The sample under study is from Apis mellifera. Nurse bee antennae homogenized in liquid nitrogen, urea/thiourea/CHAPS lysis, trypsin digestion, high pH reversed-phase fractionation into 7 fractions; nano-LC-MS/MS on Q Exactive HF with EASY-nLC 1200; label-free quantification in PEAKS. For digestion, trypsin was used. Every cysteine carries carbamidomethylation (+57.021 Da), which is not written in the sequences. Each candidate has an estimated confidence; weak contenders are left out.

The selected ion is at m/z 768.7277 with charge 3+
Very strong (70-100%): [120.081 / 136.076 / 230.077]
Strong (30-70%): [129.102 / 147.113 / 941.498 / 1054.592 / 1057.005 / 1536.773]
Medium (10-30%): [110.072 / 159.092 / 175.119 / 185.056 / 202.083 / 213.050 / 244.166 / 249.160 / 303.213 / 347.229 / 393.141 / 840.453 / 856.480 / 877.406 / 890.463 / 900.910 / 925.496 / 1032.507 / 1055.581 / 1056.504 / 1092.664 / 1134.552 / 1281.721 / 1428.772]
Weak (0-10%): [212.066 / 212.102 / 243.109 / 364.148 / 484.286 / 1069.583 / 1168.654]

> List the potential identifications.
DNYINQQFNLLTNELHSIK (prob. 0.99)

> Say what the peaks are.
110.072 -> immonium H; 120.081 -> immonium F; 129.102 -> y1-H2O; 136.076 -> immonium Y; 147.113 -> y1; 202.083 -> a2; 212.066 -> b2-H2O; 213.050 -> b2-NH3; 230.077 -> b2; 243.109 -> internal NQ; 347.229 -> y3; 393.141 -> b3; 484.286 -> y4; 840.453 -> y7; 941.498 -> y8; 1054.592 -> y9; 1281.721 -> y11; 1428.772 -> y12